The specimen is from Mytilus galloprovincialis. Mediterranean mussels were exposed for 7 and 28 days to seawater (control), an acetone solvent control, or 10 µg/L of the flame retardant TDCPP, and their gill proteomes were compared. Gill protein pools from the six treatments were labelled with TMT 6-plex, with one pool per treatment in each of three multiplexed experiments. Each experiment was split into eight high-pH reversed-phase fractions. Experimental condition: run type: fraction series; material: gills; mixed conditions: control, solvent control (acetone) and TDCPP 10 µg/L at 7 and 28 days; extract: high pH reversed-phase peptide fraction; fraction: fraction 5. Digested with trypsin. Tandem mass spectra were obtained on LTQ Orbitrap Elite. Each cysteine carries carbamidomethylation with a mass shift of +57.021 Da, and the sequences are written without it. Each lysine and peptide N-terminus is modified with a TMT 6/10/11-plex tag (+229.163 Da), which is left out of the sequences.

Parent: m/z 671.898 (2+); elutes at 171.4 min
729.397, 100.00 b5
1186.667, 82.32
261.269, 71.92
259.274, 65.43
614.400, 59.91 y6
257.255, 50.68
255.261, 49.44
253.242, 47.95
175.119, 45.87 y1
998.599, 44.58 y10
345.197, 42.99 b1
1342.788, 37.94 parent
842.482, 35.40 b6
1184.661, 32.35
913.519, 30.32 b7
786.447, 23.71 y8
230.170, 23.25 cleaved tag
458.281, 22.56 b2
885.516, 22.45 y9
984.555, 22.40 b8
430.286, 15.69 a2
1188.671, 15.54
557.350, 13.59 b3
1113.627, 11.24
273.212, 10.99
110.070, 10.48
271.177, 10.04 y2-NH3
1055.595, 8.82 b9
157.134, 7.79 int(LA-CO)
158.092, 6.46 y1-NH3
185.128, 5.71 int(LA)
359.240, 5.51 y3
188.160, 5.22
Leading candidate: DLVGDLAAAIR
Posterior probability: 99%
Chemical formula: C56[13C]4H104N15[15N]O18 | Protein: alpha-L-fucosidase (MGAL_10B090595, A0A8B6FU21) | Protein's organism: Mytilus galloprovincialis | Precursor neutral mass: 1341.781 Da